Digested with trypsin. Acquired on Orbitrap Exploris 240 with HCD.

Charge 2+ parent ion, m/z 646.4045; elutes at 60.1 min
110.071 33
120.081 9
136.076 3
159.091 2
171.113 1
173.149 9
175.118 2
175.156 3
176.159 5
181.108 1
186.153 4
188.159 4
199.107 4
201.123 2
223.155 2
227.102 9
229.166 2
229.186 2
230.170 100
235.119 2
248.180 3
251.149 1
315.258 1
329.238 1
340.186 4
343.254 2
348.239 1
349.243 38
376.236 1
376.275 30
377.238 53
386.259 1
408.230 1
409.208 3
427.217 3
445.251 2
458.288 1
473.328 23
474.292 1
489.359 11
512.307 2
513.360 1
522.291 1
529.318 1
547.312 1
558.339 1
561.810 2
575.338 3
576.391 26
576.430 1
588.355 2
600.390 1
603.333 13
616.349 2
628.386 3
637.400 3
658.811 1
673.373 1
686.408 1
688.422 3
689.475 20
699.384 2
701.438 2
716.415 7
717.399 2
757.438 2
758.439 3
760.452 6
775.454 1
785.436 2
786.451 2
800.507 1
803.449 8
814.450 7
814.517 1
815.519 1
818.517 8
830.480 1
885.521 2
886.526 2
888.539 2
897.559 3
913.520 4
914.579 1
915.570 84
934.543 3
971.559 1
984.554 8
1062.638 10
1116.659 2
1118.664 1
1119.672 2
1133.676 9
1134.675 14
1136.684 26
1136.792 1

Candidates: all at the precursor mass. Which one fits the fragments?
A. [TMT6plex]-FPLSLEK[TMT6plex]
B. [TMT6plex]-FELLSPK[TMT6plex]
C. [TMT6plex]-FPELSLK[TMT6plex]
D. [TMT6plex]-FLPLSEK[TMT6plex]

Answer: C ([TMT6plex]-FPELSLK[TMT6plex]). The b and y ion matches total 6 for A, 5 for B, 12 for C and 4 for D.

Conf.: high, 99%
Peak identities: 120.081 is imm. F, 199.107 is PE-CO internal, 201.123 is LS internal, 227.102 is PE internal, 230.170 is cleaved tag, 340.186 is PEL internal, 349.243 is a1, 376.275 is y1, 377.238 is b1, 427.217 is PELS internal, 458.288 is y6^2+, 474.292 is b2, 489.359 is y2, 575.338 is a3, 576.391 is y3, 603.333 is b3, 637.400 is prec-H2O^2+, 688.422 is a4, 689.475 is y4, 716.415 is b4, 775.454 is a5, 785.436 is b5-H2O, 800.507 is y5-H2O, 803.449 is b5, 818.517 is y5, 897.559 is y6-H2O, 915.570 is y6